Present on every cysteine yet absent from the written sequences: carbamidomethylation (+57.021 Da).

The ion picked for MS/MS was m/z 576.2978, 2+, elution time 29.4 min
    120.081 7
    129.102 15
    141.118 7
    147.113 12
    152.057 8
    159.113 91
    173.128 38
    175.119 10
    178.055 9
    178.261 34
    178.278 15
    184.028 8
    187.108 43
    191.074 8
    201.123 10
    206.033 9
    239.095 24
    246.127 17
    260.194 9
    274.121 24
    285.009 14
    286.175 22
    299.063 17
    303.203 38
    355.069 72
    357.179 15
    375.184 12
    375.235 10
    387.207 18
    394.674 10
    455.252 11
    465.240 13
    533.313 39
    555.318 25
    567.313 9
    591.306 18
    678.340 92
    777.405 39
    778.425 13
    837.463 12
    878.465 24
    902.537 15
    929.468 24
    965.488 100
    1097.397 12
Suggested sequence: SVSTVSSELSR
Conf.: very strong
Other contenders: none
Mods: none
Precursor mass error: -1.7 ppm
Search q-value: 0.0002
Protein's organism: Mus musculus
Fragment annotation:
    120.081 7 unassigned
    129.102 15 unassigned
    141.118 7 unassigned
    147.113 12 unassigned
    152.057 8 unassigned
    159.113 91 a2
    173.128 38 internal TV-CO
    175.119 10 y1
    178.055 9 unassigned
    178.261 34 unassigned
    178.278 15 unassigned
    184.028 8 unassigned
    187.108 43 b2
    191.074 8 unassigned
    201.123 10 internal TV
    206.033 9 unassigned
    239.095 24 unassigned
    246.127 17 unassigned
    260.194 9 unassigned
    274.121 24 unassigned
    285.009 14 unassigned
    286.175 22 unassigned
    299.063 17 unassigned
    303.203 38 unassigned
    355.069 72 unassigned
    357.179 15 b4-H2O
    375.184 12 b4
    375.235 10 y3
    387.207 18 unassigned
    394.674 10 unassigned
    455.252 11 unassigned
    465.240 13 unassigned
    533.313 39 unassigned
    555.318 25 unassigned
    567.313 9 unassigned
    591.306 18 y5
    678.340 92 y6
    777.405 39 y7
    778.425 13 unassigned
    837.463 12 unassigned
    878.465 24 y8
    902.537 15 unassigned
    929.468 24 unassigned
    965.488 100 y9
    1097.397 12 unassigned

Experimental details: Biological source: Mus musculus. Sample details: material: kidney; time: adult; extract: 80S ribosome (monosome) proteins. Digested with trypsin. Note that the data were acquired on Orbitrap Fusion Lumos with HCD fragmentation.